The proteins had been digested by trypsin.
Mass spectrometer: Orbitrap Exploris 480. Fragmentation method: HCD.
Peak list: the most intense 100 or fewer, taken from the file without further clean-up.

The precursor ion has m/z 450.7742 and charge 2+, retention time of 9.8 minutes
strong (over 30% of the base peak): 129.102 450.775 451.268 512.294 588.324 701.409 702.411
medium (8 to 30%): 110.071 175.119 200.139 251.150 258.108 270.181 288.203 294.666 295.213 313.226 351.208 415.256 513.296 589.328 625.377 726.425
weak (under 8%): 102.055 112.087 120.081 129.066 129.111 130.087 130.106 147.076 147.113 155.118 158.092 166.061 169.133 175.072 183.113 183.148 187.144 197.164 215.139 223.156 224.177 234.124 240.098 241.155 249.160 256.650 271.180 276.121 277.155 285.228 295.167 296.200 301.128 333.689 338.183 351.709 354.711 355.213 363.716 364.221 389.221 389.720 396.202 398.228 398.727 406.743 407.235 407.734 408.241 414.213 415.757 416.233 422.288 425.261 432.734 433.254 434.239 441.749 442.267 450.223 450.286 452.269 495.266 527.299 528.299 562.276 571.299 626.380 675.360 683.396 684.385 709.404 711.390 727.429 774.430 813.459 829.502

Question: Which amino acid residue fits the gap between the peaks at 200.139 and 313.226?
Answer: A residue mass of 113.084, that of leucine or isoleucine (L/I), matches the observed gap of 113.087.

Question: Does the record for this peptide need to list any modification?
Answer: The answer is no.

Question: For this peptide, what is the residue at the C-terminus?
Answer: R = arginine.

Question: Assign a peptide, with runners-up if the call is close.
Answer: AKLHYLR (confidence 95%)

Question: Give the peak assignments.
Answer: 110.071 = imm. H; 112.087 = imm. R-17; 158.092 = y1-17; 175.119 = y1; 183.113 = b2-17; 200.139 = b2; 223.156 = int LH-28; 249.160 = int YL-28; 251.150 = int LH; 271.180 = y2-17; 277.155 = int YL; 285.228 = a3; 288.203 = y2; 294.666 = y4^2; 295.167 = y4^2 13C; 295.213 = b3-18; 296.200 = b3-17; 301.128 = int HY; 313.226 = b3; 351.208 = y5^2; 351.709 = y5^2 13C; 354.711 = b6-18^2; 355.213 = b6-18^2 13C; 363.716 = b6^2; 364.221 = b6^2 13C; 406.743 = y6-17^2; 414.213 = int LHY; 415.256 = y6^2; 415.757 = y6^2 13C; 433.254 = b4-17; 434.239 = y3-17; 450.775 = parent^2; 527.299 = int LHYL; 571.299 = y4-17; 588.324 = y4; 589.328 = y4 13C; 684.385 = y5-17; 701.409 = y5; 702.411 = y5 13C; 709.404 = b6-17; 726.425 = b6; 727.429 = b6 13C; 829.502 = y6

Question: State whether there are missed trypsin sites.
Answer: 1 (after K2).